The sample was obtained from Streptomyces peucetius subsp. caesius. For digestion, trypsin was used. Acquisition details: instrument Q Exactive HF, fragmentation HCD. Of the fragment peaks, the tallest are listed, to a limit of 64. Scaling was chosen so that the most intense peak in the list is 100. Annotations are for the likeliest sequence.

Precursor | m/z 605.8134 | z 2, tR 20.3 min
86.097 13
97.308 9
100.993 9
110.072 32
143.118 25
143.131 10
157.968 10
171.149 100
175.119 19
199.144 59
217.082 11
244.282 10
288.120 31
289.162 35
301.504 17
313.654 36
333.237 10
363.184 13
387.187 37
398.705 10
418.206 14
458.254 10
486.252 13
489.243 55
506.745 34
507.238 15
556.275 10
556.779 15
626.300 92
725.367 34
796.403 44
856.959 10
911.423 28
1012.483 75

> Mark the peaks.
a2 171.15; y6 626.30; y10 1012.48; b2 199.14; y5 489.24; y8 796.40; internal VTDA 387.19; y6²⁺ 313.65; y3 289.16; y10²⁺ 506.75; y7 725.37; immonium H 110.07; internal TDA 288.12; y9 911.42; y1 175.12; y11²⁺ iso1 556.78; y4 418.21; y7²⁺ 363.18; b5 486.25; internal TD 217.08; y11²⁺ 556.28; y8²⁺ 398.71

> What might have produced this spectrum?
  VVTDAVHAEGGR (secure, 99%)

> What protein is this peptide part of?
NADPH-dependent 2,4-dienoyl-CoA reductase (OGH68_19155, A0ABY6I8Q9), residues 98 to 109.

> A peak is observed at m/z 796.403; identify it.
m/z 796.403: y8, the last 8 residues (AVHAEGGR), charge 1+.

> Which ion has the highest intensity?
The peak at m/z 171.149 is a2: the first 2 residues (VV), charge 1+, minus CO.